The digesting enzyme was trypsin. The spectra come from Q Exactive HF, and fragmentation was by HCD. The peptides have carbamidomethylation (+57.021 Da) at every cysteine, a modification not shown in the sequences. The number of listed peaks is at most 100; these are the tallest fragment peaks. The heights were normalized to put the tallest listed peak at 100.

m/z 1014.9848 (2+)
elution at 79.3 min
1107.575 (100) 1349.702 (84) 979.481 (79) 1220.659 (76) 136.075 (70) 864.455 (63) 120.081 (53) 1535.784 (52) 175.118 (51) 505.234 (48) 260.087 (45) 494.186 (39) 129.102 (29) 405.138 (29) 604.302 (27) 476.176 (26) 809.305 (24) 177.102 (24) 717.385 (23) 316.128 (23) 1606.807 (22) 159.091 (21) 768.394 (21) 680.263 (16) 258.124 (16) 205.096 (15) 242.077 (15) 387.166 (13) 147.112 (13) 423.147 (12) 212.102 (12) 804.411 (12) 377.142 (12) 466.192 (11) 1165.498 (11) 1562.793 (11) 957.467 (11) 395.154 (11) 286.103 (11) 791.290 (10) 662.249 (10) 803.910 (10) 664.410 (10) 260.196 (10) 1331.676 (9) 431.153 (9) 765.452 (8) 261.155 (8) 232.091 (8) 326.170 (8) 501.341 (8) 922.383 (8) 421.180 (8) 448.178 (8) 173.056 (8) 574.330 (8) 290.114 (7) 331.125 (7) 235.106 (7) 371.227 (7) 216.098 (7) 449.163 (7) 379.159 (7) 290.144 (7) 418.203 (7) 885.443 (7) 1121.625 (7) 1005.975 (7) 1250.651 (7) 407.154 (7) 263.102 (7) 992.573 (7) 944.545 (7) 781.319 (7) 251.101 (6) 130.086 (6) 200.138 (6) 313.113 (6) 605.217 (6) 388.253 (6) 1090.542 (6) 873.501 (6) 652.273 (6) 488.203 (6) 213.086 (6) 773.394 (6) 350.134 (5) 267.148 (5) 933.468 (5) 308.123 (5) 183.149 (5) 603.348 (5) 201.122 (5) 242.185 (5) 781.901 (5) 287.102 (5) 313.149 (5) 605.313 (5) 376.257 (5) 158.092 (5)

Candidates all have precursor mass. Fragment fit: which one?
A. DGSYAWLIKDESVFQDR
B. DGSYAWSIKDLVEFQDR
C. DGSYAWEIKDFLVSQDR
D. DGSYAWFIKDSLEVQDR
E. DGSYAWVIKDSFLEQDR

Answer: C (DGSYAWEIKDFLVSQDR).

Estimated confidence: very strong
Identified fragments: 1107.575 y9, 1349.702 y11, 979.481 y8, 1220.659 y10, 136.075 immonium Y, 864.455 y7, 120.081 immonium F, 1535.784 y12, 175.118 y1, 505.234 y4, 260.087 b3, 494.186 b5, 405.138 b4-H2O, 604.302 y5, 476.176 b5-H2O, 809.305 b7, 717.385 y6, 316.128 internal WE, 1606.807 y13, 159.091 immonium W, 768.394 y12^2+, 680.263 b6, 258.124 internal AW, 242.077 b3-H2O, 387.166 internal AWE, 423.147 b4, 804.411 y13^2+ M+1, 466.192 a5, 957.467 y16^2+, 395.154 a4, 791.290 b7-H2O, 662.249 b6-H2O, 803.910 y13^2+, 232.091 a3, 922.383 b8, 173.056 b2, 290.114 internal GSY-H2O, 331.125 internal SQD, 235.106 internal YA, 371.227 internal EIK, 216.098 internal SQ, 379.159 internal GSYA, 290.144 y2, 418.203 y3, 885.443 y14^2+, 1005.975 p-H2O^2+, 263.102 internal DF, 251.101 internal SY, 313.113 internal SQD-H2O, 1090.542 y9-NH3, 652.273 a6, 308.123 internal GSY, 242.185 internal IK, 158.092 y1-NH3